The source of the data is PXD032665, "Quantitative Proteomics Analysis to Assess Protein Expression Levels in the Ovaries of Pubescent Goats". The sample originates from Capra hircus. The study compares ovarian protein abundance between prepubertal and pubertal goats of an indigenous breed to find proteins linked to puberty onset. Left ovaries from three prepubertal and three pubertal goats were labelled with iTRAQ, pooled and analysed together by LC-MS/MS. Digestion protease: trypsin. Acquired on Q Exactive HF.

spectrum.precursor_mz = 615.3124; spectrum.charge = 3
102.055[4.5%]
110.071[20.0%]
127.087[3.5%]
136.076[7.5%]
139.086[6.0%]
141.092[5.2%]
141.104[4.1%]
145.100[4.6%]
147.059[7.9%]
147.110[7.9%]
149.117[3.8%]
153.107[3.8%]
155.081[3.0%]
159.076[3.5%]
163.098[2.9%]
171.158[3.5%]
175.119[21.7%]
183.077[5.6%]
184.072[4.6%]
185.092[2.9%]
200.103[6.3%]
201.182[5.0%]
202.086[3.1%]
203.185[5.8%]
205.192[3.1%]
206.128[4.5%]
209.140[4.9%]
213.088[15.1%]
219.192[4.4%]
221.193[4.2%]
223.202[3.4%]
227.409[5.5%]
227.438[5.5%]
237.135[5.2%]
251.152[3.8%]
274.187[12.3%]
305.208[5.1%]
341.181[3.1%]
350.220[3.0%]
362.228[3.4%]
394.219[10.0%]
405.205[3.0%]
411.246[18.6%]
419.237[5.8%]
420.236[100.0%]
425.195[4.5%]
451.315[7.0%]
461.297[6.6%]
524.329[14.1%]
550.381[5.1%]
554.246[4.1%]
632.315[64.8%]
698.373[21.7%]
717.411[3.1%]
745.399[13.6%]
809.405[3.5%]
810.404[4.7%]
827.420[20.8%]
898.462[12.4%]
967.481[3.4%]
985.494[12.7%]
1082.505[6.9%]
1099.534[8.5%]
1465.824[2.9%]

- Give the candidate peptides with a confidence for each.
  (itraq8)-DPDLNSAEC(pam)LHVR
Confidence: good, 90%
Next best: nothing close

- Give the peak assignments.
  102.055  imm(E)
110.071  imm(H)
159.076  int SA
175.119  y1
185.092  int PD-CO
206.128  y3++
209.140  int HV-CO
213.088  int PD
237.135  int HV
251.152  int LH
274.187  y2
341.181  y5-NH3++
350.220  int LHV
394.219  y3-NH3
405.205  y6-H2O++
411.246  y3
420.236  b1
425.195  int C(pam)LH
524.329  y4
632.315  b3
698.373  y5
717.411  a4
745.399  b4
809.405  y6-H2O
810.404  y6-NH3
827.420  y6
898.462  y7
967.481  y8-H2O
985.494  y8
1082.505  y9-NH3
1099.534  y9

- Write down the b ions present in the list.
  b1, b3 and b4.

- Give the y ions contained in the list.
  y1, y2, y3, y4, y5, y6, y7, y8 and y9.

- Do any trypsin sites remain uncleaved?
  Zero.